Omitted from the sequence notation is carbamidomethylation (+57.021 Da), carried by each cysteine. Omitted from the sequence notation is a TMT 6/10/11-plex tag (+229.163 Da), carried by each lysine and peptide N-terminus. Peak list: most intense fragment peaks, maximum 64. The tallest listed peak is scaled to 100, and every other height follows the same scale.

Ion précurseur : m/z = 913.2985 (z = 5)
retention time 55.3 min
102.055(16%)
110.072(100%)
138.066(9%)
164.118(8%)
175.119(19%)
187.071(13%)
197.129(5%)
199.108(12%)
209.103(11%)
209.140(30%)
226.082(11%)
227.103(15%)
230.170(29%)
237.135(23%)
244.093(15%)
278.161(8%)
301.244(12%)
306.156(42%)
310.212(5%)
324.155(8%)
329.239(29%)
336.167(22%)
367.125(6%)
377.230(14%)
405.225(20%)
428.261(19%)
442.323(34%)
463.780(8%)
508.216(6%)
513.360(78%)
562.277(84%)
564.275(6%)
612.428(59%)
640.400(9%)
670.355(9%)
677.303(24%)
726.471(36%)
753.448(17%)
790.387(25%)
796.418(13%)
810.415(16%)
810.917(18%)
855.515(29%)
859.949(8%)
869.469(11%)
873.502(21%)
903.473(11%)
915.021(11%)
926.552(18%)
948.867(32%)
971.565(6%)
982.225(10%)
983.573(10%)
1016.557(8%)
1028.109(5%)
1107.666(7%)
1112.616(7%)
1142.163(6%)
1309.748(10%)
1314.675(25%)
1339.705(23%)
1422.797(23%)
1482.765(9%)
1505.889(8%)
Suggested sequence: VLAVNEAGESDPAHVPEPVLVKDRLEPPELILDANMAR (prob. 99%)
Formula: C196[13C]8H335N51[15N]2O62S
Monoisotopic mass: 4561.4620 Da
Error: -1.3 ppm
Share of listed intensity explained: 84%
Protein match: Titin (Ttn, A2ASS6)
Position in protein: 18978-19015
Organism: Mus musculus
Labelled peaks: 102.055 (immonium E), 110.072 (immonium H), 175.119 (y1+), 187.071 (internal GE), 197.129 (internal VP), 199.108 (internal PE-CO), 209.103 (internal AH), 209.140 (internal HV-CO), 226.082 (internal NE-H2O), 227.103 (internal PE), 230.170 (whole tag), 237.135 (internal HV), 244.093 (internal NE), 301.244 (a1+), 306.156 (internal PAH), 310.212 (internal PVL), 324.155 (internal PEP), 329.239 (b1+), 405.225 (internal PAHV), 442.323 (b2+), 513.360 (b3+), 562.277 (y5+), 612.428 (b4+), 670.355 (y12++), 677.303 (y6+), 726.471 (b5+), 790.387 (y7+), 810.415 (b14++), 810.917 (b14++ 13C), 855.515 (b6+), 859.949 (b15++), 869.469 (y15++), 873.502 (y21+++), 903.473 (y8+), 926.552 (b7+), 948.867 (y23+++), 983.573 (b8+), 1016.557 (y9+), 1112.616 (b9+), 1309.748 (y21++), 1314.675 (b11+), 1339.705 (y12+), 1422.797 (y23++), 1482.765 (b13+)

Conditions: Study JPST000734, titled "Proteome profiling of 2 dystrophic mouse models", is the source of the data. Sample source (organism): Mus musculus. Recorded for this sample: strain: C57BL/6 background; material: tibialis anterior muscle; health: mixed: healthy and Duchenne muscular dystrophy models; time: 16 weeks of age; multiplexed genotypes: wild type, mdx, mdx52 (3 mice each); fraction: IEF fraction 36. Protease used: trypsin. Instrument = Q Exactive; fragmentation = HCD.